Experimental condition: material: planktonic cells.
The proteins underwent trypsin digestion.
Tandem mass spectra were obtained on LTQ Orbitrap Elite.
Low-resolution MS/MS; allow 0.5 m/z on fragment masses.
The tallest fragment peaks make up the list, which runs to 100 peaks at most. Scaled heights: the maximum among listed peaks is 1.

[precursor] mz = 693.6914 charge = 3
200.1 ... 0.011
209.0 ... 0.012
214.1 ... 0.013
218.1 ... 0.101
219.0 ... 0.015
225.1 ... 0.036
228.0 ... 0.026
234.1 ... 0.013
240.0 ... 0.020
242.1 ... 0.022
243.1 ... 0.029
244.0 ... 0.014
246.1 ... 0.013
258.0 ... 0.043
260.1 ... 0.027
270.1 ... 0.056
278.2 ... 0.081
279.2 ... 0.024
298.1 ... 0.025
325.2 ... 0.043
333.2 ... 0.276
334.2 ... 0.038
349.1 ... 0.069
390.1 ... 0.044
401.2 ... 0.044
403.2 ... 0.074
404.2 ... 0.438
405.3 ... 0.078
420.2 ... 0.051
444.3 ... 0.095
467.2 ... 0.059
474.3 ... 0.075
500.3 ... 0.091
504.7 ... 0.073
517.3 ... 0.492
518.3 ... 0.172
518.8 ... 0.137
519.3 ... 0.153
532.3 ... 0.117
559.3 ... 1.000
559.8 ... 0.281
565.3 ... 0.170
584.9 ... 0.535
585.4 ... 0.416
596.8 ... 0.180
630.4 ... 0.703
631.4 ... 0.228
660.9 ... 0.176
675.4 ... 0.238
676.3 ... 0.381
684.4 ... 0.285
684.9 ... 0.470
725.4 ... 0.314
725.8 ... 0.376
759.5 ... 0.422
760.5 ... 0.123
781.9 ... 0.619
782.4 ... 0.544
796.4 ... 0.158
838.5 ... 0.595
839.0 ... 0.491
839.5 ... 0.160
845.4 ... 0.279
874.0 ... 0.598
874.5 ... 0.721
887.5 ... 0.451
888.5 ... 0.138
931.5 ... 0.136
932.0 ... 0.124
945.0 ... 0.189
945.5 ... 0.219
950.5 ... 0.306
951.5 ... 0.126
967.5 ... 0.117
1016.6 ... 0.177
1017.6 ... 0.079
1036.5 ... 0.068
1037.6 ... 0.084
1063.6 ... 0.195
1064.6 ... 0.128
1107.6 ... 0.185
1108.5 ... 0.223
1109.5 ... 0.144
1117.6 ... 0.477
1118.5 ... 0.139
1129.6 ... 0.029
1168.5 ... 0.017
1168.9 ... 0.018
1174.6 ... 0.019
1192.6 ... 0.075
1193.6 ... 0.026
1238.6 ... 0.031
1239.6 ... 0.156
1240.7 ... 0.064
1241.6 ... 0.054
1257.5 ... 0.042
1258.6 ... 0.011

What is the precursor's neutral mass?
Applying (m/z − 1.00728) × 3 yields 2078.052 Da.

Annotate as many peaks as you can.
  218.1 y2
  333.2 y3
  404.2 y4
  517.3 y5
  630.4 y6
  759.5 y7
  887.5 y8
  444.3 y8²⁺
  1016.6 y9
  1129.6 y10
  565.3 y10²⁺
  950.5 b9
  1063.6 b10
  532.3 b10²⁺
  1192.6 b11
  596.8 b11²⁺
  660.9 b12²⁺
  725.8 b13²⁺
  781.9 b14²⁺
  838.5 b15²⁺
  874.0 b16²⁺
  931.5 b17²⁺
  967.5 b18²⁺
  405.3 y4 13C
  518.3 y5 13C
  631.4 y6 13C
  760.5 y7 13C
  888.5 y8 13C
  951.5 b9 13C
  1017.6 y9 13C
  1064.6 b10 13C
  1193.6 b11 13C

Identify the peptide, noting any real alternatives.
GVDLEHDLALEQELLADAK (high)

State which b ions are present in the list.
b9, b10, b11, b12, b13, b14, b15, b16, b17 and b18.

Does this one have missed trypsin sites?
No site was missed.